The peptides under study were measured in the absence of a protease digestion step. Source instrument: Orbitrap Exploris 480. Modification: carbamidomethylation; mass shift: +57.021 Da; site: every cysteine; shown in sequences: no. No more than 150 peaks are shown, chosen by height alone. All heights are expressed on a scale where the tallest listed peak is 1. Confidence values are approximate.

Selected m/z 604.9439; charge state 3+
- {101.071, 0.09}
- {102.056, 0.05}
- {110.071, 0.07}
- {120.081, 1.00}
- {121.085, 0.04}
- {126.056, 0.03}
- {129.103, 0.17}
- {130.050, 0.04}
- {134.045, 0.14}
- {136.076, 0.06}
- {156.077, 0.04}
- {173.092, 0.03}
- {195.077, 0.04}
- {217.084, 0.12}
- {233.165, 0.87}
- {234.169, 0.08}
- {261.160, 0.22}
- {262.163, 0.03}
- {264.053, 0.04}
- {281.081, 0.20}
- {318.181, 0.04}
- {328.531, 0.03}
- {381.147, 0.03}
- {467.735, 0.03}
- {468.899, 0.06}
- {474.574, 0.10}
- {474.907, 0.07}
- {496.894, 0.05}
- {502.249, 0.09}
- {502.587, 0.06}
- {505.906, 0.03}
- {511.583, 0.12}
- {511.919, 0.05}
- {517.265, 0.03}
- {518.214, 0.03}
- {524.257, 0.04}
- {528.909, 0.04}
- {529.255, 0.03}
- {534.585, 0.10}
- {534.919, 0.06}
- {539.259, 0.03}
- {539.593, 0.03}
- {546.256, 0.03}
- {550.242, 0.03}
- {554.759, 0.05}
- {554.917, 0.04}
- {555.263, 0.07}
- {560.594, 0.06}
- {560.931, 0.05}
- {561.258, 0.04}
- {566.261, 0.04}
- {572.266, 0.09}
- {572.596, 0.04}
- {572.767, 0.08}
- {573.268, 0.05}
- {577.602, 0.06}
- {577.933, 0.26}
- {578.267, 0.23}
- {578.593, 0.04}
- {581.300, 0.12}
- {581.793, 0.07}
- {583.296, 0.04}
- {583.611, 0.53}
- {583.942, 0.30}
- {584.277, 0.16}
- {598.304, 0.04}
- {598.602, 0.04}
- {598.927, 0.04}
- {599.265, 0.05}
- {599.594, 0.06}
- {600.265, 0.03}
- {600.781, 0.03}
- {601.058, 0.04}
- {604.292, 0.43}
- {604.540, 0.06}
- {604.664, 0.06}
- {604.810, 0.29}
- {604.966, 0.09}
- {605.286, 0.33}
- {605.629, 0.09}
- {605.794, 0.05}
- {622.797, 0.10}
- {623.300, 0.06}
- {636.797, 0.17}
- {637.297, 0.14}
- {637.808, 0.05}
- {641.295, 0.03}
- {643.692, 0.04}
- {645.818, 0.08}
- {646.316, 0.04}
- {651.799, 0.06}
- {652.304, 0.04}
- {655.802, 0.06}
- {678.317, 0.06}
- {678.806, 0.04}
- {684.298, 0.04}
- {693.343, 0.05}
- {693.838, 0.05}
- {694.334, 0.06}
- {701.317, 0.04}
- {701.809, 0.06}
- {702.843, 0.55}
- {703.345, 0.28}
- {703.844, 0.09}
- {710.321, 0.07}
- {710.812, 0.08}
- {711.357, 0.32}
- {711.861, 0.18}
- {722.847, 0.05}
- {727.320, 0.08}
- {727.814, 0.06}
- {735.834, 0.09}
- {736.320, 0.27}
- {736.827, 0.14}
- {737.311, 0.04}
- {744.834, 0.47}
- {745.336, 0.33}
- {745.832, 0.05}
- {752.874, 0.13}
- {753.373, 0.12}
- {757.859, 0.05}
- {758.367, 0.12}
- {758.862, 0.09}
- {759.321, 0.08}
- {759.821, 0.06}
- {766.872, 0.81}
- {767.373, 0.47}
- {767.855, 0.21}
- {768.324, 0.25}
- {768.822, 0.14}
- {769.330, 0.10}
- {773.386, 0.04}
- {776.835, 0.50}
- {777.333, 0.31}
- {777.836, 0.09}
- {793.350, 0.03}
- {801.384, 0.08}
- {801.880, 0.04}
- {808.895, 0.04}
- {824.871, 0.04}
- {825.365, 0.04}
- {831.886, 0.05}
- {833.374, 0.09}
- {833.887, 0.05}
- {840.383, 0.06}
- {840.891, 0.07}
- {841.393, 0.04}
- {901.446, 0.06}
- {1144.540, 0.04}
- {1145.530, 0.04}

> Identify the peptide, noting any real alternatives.
FLGEGHHRVQENQM[Oxidation]D, 99%

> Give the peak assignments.
120.081 Imm-F | 233.165 a2 | 766.872 b13++ | 702.843 b12++ | 583.611 prec-CH4SO+++ | 776.835 y13++ | 744.834 y13-CH4SO++ | 767.373 b13++ isotope | 745.336 y13-CH4SO++ isotope | 777.333 y13++ isotope | 583.942 prec-CH4SO+++ isotope | 703.345 b12++ isotope | 768.324 y13-NH3++ | 261.160 b2 | 281.081 y2 | 584.277 prec-CH4SO+++ 2nd isotope | 134.045 y1 | 768.822 y13-NH3++ isotope | 581.300 b10++ | 217.084 y2-CH4SO | 769.330 y13-NH3++ 2nd isotope | 101.071 Imm-Q | 777.836 y13++ 2nd isotope | 833.374 y14++ | 703.844 b12++ 2nd isotope | 645.818 b11++ | 234.169 a2 isotope | 110.071 Imm-H | 840.891 b14++ isotope | 694.334 b12-NH3++ | 840.383 b14++ | 102.056 Imm-E | 745.832 y13-CH4SO++ 2nd isotope | 693.838 b12-H2O++ | 757.859 b13-H2O++ | 841.393 b14++ 2nd isotope | 318.181 b3 | 121.085 Imm-F isotope | 646.316 b11++ isotope | 262.163 b2 isotope | 517.265 b9++ | 467.735 b8++

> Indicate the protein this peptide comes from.
Secretogranin-1 (CHGB, P05060), residues 440 to 454.